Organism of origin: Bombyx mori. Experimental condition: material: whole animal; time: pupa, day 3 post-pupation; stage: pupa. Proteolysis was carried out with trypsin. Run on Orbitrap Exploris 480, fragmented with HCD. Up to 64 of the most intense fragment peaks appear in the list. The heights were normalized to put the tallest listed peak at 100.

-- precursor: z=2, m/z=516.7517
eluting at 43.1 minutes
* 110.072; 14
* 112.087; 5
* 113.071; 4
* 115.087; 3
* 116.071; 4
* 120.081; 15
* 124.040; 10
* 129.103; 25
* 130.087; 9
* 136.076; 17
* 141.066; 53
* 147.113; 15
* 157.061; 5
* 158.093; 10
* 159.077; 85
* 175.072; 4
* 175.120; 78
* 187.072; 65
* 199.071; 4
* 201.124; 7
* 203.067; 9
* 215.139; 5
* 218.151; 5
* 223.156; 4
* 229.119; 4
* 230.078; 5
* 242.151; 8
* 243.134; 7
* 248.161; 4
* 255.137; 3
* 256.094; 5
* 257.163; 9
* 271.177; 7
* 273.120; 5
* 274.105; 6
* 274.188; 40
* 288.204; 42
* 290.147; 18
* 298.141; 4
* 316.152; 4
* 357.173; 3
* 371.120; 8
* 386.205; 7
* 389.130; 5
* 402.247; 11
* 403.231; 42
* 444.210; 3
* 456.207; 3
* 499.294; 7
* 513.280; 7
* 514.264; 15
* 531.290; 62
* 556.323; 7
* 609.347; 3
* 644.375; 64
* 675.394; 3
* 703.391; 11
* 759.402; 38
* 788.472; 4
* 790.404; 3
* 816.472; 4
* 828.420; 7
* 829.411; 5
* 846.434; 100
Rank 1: GESDLQLDR
Estimated confidence: 99%
Modifications: none
Elemental formula: C41H69N13O18
Monoisotopic mass: 1031.4884 Da
Explained intensity: 65%
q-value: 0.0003
Organism: Bombyx mori
Observed mass: 1031.489 Da
Peak annotations: immonium R-NH3 at 112.087; y1-NH3 at 158.093; a2 at 159.077; internal SD-CO at 175.072; y1 at 175.120; b2 at 187.072; internal DL-CO at 201.124; internal SD at 203.067; internal DL at 229.119; internal LQ at 242.151; b3-H2O at 256.094; y2-NH3 at 273.120; b3 at 274.105; y2 at 290.147; internal SDL-H2O at 298.141; internal SDL at 316.152; b4-H2O at 371.120; y3-NH3 at 386.205; b4 at 389.130; y3 at 403.231; internal SDLQ at 444.210; y4-H2O at 513.280; y4-NH3 at 514.264; y4 at 531.290; y5 at 644.375; y6 at 759.402; y7-H2O at 828.420; y7-NH3 at 829.411; y7 at 846.434